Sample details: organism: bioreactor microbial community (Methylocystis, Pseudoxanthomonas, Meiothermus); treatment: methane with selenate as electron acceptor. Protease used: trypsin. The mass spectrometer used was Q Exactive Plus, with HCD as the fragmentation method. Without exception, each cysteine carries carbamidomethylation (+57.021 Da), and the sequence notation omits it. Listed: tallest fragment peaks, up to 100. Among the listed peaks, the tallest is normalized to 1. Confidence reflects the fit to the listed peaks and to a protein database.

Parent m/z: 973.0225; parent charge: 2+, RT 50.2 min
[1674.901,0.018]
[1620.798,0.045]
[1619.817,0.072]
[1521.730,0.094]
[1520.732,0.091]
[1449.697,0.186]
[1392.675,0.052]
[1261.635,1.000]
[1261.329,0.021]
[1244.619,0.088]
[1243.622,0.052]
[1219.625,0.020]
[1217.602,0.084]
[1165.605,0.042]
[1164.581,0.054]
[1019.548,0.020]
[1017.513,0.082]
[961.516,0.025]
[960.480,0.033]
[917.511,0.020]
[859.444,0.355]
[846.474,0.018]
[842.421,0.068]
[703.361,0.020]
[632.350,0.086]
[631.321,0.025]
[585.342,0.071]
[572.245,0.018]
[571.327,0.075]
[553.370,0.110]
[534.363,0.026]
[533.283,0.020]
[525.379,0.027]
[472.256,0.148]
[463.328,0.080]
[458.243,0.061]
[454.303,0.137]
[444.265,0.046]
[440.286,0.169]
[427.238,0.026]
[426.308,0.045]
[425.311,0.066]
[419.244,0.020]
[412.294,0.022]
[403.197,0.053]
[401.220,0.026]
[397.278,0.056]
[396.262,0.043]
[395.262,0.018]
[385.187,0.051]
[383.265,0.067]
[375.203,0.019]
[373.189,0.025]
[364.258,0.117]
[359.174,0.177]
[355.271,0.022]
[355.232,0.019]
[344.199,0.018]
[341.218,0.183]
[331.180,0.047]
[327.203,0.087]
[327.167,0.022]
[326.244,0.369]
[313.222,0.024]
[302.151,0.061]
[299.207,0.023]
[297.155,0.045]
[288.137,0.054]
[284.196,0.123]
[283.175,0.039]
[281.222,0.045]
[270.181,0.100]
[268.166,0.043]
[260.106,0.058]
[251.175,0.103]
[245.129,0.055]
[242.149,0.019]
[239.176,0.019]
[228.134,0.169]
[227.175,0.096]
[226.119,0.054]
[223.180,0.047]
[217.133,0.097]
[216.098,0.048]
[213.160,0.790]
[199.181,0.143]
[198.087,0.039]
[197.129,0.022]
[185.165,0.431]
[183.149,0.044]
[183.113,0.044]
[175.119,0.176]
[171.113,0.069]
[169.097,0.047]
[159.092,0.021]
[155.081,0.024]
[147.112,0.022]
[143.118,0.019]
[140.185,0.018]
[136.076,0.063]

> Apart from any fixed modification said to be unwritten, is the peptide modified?
Nope.

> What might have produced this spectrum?
- VIIVAGMPFGTPGATNMIR [0.99]

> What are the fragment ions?
y12 (1261.64) | b2 (213.16) | a2 (185.17) | b3 (326.24) | y8 (859.44) | y14 (1449.70) | int. IVAG (341.22) | int. NMI (359.17) | y1 (175.12) | int. VAG (228.13) | int. II-CO (199.18) | int. IVA (284.20) | b6 (553.37) | int. PF-CO (217.13) | int. II (227.18) | y15 isotope (1521.73) | y15 (1520.73) | y12-NH3 (1244.62) | y10 (1017.51) | int. VA (171.11) | y8-NH3 (842.42) | b4 (425.31) | int. PFG (302.15) | int. AGM (260.11) | int. IIVA (397.28) | int. PF (245.13) | y11 (1164.58) | int. PGA (226.12) | int. PFGT (403.20) | y12-H2O (1243.62) | y13 (1392.68) | int. TN (216.10) | int. TN-H2O (198.09) | a6 (525.38) | y12(2+) (631.32) | int. PG (155.08) | int. TPGA (327.17) | y3 (419.24) | y4 (533.28) | int. VA-CO (143.12) | int. PGATNM (572.25)

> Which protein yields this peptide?
Pyruvate kinase (pyk, A0A3G8M4A2, Methylocystis rosea), residues 449 to 467.

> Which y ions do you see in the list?
y1, y3, y4, y8, y10, y11, y12, y13, y14 and y15.